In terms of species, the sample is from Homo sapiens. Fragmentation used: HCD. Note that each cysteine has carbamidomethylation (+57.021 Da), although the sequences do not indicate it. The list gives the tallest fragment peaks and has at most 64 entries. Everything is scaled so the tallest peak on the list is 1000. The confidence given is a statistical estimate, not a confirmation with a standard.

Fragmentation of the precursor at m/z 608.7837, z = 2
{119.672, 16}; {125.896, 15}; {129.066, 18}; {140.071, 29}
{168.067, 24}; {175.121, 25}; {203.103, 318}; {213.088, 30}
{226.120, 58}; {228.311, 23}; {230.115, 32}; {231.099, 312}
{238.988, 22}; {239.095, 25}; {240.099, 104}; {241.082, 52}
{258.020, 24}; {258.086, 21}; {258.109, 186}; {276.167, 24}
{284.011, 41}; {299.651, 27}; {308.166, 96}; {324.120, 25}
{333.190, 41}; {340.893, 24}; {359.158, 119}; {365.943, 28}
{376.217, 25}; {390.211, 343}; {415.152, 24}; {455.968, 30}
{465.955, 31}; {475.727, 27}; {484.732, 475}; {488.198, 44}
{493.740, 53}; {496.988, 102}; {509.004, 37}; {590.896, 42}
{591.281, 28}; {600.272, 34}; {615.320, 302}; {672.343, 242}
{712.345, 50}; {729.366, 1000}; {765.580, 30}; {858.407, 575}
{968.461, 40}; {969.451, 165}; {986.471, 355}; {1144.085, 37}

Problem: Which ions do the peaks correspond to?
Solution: 175.121: y1 +R | 276.167: y2 +T | 333.190: y3 +G | 390.211: y4 +G | 615.320: y6 +PQ | 308.166: y6(2+) | 672.343: y7 +G | 729.366: y8 +G | 858.407: y9 +E | 986.471: y10 +Q | 493.740: y10(2+) | 231.099: b2 +TE | 359.158: b3 +Q | 488.198: b4 +E | 299.651: y6-NH3(2+) | 712.345: y8-NH3 | 968.461: y10-H2O | 969.451: y10-NH3 | 484.732: y10-H2O(2+) | 213.088: b2-H2O | 203.103: a2 | 600.272: p-NH3(2+) | 226.120: int. PQ | 230.115: int. EQ-CO | 240.099: int. EQ-H2O | 258.109: int. EQ

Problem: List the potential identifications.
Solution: TEQEGGPQGGTR
Probability correct: 99%